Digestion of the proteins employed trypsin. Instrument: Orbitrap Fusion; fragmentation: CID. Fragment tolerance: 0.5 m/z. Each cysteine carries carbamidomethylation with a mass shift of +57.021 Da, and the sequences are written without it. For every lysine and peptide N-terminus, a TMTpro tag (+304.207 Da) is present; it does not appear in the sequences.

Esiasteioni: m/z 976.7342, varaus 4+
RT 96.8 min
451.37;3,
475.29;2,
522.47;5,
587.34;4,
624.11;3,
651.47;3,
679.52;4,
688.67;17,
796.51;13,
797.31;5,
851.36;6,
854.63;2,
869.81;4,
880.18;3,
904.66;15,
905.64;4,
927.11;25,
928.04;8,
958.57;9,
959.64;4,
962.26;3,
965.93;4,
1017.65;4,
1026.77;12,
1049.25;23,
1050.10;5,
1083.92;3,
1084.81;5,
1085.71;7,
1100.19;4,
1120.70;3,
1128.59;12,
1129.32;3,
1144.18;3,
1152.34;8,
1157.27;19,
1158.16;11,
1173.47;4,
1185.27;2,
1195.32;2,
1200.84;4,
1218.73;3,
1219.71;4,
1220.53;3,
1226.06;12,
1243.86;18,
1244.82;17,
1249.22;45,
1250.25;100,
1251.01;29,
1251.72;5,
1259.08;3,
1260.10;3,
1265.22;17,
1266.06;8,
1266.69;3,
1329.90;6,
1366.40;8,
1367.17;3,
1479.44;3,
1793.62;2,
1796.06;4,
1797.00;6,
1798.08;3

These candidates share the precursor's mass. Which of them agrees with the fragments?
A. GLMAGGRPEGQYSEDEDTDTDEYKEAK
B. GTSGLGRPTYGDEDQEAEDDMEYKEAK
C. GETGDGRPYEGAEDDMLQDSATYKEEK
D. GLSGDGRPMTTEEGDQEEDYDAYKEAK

Candidate A, GLMAGGRPEGQYSEDEDTDTDEYKEAK. Compare the matched b and y ions: 27 for A, 15 for B, 9 for C and 14 for D.

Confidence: 99%
Peak annotations: [(927.11, "b15 2+"), (1049.25, "b17 2+"), (1157.27, "b19 2+"), (688.67, "y6 2+"), (1265.22, "b21 2+"), (904.66, "y10 2+"), (1026.77, "y12 2+ or b8-H2O"), (1128.59, "b25 3+"), (1366.40, "y18 2+"), (522.47, "y2"), (587.34, "b9 2+"), (1173.47, "b9"), (451.37, "y1"), (651.47, "y3"), (1479.44, "y20 2+"), (624.11, "y5 2+"), (475.29, "b2")]